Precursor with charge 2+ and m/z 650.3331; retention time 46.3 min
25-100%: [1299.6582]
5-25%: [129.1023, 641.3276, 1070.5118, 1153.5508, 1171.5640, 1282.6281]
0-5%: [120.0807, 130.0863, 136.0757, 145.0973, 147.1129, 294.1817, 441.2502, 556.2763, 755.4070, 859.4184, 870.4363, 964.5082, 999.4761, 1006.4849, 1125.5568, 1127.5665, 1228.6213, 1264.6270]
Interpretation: KTAEDAKDFFK
P(correct): 0.99
Cleavages seen: 9 of 10
From protein: Prefoldin subunit 5 (PFDN5, Q99471)
Position in protein: 94-104
Measured neutral mass: 1298.652 Da
Order not shown by the fragments: A6-K7
Interpreted peaks:
mz,ion
120.0807,imm. F
129.1023,y1-18
130.0863,y1-17
147.1129,y1
294.1817,y2
441.2502,y3
556.2763,y4
641.3276,prec-18^2+
755.4070,y6
859.4184,b8
870.4363,y7
999.4761,y8
1006.4849,b9
1070.5118,y9
1125.5568,a10
1153.5508,b10
1171.5640,y10
1299.6582,prec

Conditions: The sample is from Homo sapiens. Sample details: material: primary tumor tissue (colon); clinical group: colorectal adenocarcinoma; extract: HLA class I peptides (W6/32 immunoprecipitation). A protease was not used on the sample before the peptides were measured. Acquired on Orbitrap Ascend.